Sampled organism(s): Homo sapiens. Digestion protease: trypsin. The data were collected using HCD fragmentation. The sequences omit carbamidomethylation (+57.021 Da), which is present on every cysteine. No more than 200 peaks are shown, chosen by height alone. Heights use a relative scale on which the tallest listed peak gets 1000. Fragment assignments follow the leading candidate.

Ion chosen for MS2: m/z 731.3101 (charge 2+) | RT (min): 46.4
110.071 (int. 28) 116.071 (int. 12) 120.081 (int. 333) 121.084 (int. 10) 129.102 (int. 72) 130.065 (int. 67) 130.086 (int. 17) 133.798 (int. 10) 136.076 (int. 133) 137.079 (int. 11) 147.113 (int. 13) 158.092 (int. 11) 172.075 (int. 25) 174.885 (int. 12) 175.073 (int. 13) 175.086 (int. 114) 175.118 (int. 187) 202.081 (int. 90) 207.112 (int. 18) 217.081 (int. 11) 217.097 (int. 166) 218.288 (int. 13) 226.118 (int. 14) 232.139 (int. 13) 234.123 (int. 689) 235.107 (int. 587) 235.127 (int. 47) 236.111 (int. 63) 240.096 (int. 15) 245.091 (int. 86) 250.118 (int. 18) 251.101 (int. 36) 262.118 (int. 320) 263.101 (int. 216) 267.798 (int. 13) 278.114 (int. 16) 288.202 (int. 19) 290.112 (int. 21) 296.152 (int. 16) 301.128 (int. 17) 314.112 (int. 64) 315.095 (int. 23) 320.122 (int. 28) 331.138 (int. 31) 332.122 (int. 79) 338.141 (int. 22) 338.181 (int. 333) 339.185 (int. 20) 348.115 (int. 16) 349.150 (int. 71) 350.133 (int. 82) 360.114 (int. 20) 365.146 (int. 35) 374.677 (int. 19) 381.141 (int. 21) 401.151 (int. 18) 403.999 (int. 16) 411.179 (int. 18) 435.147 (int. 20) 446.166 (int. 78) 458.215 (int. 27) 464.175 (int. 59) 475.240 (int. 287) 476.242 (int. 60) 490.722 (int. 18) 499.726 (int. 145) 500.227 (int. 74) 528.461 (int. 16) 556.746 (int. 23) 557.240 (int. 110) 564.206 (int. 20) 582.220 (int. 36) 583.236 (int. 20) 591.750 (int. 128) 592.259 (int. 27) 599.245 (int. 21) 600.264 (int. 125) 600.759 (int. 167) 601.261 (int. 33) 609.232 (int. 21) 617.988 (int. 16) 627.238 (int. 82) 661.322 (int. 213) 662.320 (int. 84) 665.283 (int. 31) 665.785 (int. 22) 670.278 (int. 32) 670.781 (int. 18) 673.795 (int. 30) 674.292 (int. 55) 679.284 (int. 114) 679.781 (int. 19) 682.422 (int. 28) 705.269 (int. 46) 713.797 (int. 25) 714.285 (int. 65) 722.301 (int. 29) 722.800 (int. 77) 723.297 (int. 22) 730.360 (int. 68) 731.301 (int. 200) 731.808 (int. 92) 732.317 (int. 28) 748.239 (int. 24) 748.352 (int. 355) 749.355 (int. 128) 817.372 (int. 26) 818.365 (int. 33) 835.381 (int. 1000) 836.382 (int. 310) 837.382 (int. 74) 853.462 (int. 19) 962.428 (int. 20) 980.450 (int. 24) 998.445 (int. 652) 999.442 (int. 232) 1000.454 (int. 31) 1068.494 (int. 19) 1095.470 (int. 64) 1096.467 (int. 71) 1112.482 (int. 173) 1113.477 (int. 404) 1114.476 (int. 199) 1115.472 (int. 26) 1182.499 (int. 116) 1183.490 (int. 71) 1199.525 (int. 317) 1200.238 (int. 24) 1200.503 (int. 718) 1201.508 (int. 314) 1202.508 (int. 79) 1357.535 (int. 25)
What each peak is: 110.071 = H immonium | 120.081 = F immonium | 121.084 = F immonium iso1 | 136.076 = Y immonium | 137.079 = Y immonium iso1 | 158.092 = y1-17 | 175.118 = y1 | 207.112 = FS-28 internal | 217.097 = FS-18 internal | 234.123 = a2 | 235.107 = FS internal | 235.127 = a2 iso1 | 236.111 = FS internal iso1 | 245.091 = b2-17 | 251.101 = YS internal | 262.118 = b2 | 301.128 = HY internal | 331.138 = b3-18 | 332.122 = b3-17 | 338.181 = y2 | 339.185 = y2 iso1 | 349.150 = b3 | 350.133 = FSN[Deamidated] internal | 374.677 = y5^2+ | 411.179 = SWH internal | 446.166 = b4-18 | 458.215 = y3-17 | 464.175 = b4 | 475.240 = y3 | 476.242 = y3 iso1 | 490.722 = y7-18^2+ | 499.726 = y7^2+ | 500.227 = y7^2+ iso1 | 557.240 = y8^2+ | 591.750 = y9-18^2+ | 599.245 = a5 | 600.759 = y9^2+ | 601.261 = y9^2+ iso1 | 609.232 = b5-18 | 627.238 = b5 | 661.322 = y4 | 662.320 = y4 iso1 | 665.283 = y10-18^2+ | 665.785 = y10-18^2+ iso1 | 674.292 = y10^2+ | 722.301 = parent-18^2+ | 722.800 = parent-17^2+ | 723.297 = parent-17^2+ iso1 | 748.352 = y5 | 749.355 = y5 iso1 | 817.372 = y6-18 | 835.381 = y6 | 836.382 = y6 iso1 | 837.382 = y6 iso2 | 998.445 = y7 | 999.442 = y7 iso1 | 1000.454 = y7 iso2 | 1095.470 = y8-18 | 1096.467 = y8-18 iso1 | 1113.477 = y8 | 1114.476 = y8 iso1 | 1115.472 = y8 iso2 | 1182.499 = y9-18 | 1200.503 = y9 | 1201.508 = y9 iso1 | 1202.508 = y9 iso2
First choice: NFSN[Deamidated]YSSWHYR [95%]
Elemental formula: C67H84N18O20
Matched intensity: 78%
Bond coverage: 10 of 10
From protein: Geranylgeranyl transferase type-2 subunit alpha (RABGGTA, Q92696)
Protein's organism: Homo sapiens
Precursor neutral mass: 1460.606 Da